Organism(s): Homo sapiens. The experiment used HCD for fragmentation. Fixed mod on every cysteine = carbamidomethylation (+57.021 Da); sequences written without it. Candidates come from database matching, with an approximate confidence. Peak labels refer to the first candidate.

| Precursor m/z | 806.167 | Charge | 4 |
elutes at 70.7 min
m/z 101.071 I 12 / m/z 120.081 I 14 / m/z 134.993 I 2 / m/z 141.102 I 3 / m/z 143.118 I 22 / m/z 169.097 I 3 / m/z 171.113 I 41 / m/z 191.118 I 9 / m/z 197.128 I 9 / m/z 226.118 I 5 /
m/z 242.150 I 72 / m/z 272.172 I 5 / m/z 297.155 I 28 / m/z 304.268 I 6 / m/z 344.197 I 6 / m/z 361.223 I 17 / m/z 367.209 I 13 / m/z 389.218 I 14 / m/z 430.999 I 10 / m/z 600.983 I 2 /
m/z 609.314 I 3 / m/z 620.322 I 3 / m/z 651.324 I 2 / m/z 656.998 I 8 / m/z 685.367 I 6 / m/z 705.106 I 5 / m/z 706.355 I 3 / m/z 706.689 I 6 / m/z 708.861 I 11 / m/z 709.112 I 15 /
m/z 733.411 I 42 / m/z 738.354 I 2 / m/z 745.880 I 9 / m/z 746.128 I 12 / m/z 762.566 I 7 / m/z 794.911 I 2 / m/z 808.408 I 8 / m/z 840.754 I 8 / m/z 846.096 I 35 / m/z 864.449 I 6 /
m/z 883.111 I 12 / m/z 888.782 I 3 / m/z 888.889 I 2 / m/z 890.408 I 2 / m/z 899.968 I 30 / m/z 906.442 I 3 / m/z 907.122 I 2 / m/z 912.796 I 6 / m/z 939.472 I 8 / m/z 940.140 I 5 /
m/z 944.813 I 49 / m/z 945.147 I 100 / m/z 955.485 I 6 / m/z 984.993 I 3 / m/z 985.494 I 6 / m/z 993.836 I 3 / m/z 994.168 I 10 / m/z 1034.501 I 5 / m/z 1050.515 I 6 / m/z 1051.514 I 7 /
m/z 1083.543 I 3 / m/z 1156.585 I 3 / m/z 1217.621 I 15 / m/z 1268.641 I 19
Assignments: 101.071: imm. Q | 120.081: imm. F | 141.102: int. PA-CO | 143.118: a(2) | 169.097: int. PA | 171.113: b(2) | 197.128: int. PV | 226.118: int. QP | 242.150: b(3) | 272.172: y(2) | 297.155: int. PAQ | 361.223: a(4) | 367.209: y(6) 2+ | 389.218: b(4) | 609.314: y(10) 2+ | 685.367: b(7) | 733.411: y(6) | 738.354: int. PQQQQQ | 846.096: y(21) 3+ | 864.449: y(7) | 888.782: y(22) 3+ | 899.968: y(15) 2+ | 944.813: y(24) 3+ | 945.147: y(24) 3+ isotope | 955.485: y(16)-NH3 2+ | 993.836: y(25) 3+ | 994.168: y(25) 3+ isotope | 1083.543: y(18)-NH3 2+ | 1217.621: y(10) | 1268.641: y(21) 2+
Shortlist:
1) GLAFPAQPQQQQQPPHHLPQQMPVQHPR via the M+1 peak (high)
Calculated monoisotopic mass: 3219.6261 Da
Protein: Transcription factor Jun (JUN, P05412)
Protein positions: 194-221
Taxon: Homo sapiens
Observed mass: 3220.639 Da (M+1 peak)
Order taken from the database: G1-L2, P5-A6, P8-Q13, P14-L18, P19-Q21, P23-H26, P27-R28